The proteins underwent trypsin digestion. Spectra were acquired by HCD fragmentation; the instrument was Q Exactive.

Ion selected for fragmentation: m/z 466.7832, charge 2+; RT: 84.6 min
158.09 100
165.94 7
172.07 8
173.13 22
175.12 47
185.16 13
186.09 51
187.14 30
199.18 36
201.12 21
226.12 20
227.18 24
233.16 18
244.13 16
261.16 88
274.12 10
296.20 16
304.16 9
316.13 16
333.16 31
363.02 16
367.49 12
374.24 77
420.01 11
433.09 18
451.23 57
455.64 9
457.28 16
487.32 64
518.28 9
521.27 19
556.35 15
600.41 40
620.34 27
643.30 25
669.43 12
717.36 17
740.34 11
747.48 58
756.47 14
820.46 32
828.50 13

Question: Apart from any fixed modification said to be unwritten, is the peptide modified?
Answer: No modification to report.

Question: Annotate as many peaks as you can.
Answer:
a2 158.09
b2 186.09
int(II-CO) 199.18
int(II) 227.18
y2-NH3 244.13
y2 261.16
b3-NH3 316.13
b3 333.16
y3 374.24
y4 487.32
y5 600.41
y6 747.48

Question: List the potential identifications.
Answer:
#1 NAFIILNK [99%]

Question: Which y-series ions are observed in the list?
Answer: y2, y3, y4, y5 and y6.